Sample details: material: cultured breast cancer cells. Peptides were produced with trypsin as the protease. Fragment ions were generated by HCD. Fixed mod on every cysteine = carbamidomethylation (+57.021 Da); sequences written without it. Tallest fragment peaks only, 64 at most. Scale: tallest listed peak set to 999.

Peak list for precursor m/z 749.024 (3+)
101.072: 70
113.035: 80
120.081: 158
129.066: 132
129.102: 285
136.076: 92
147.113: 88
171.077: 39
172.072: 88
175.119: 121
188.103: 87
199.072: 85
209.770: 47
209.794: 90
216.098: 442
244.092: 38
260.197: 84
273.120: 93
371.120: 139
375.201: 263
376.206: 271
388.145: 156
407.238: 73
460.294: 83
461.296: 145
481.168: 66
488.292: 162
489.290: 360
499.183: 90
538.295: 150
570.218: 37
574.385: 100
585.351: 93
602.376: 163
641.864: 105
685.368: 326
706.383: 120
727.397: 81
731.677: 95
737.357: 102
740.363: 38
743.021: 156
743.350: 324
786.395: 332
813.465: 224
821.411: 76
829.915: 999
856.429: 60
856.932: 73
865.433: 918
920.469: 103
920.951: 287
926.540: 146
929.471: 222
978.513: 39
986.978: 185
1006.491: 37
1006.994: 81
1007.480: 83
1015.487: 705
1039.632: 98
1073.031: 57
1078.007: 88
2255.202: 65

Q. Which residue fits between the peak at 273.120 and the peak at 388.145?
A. Gap 115.025: aspartate (D), residue mass 115.027.

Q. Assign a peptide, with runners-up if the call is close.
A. TNGDQASCENELLKFSYIR
Conf.: almost certain, 99%
Could also be: none

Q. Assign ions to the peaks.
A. y13^2 at 829.92 | y14^2 at 865.43 | y17^2 at 1015.49 | b2 at 216.10 | y12^2 at 786.40 | y5 at 685.37 | prec-NH3^3 at 743.35 | y15-NH3^2 at 920.95 | y6 at 813.47 | y15^2 at 929.47 | y16^2 at 986.98 | imm F at 120.08 | prec-H2O^3 at 743.02 | b4 at 388.15 | y4 at 538.30 | y7 at 926.54 | b4-NH3 at 371.12 | y1 at 175.12 | y11^2 at 706.38 | y10^2 at 641.86 | y8 at 1039.63 | b3 at 273.12 | imm Y at 136.08 | b5-NH3 at 499.18 | int. NG at 172.07 | a2 at 188.10 | b2-NH3 at 199.07 | y17-H2O^2+i at 1006.99 | y13-NH3^2 at 821.41 | y6^2 at 407.24 | y14-H2O^2+i at 856.93 | imm Q at 101.07 | y14-H2O^2 at 856.43 | int. DQ at 244.09 | y17-H2O^2 at 1006.49 | b6-NH3 at 570.22

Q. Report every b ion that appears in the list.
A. b2, b3 and b4.

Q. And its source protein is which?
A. Insulin receptor (INSR, P06213), residues 488 to 506.

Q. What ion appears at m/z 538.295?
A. m/z 538.295 represents y4, namely the last 4 residues (SYIR), charge 1+.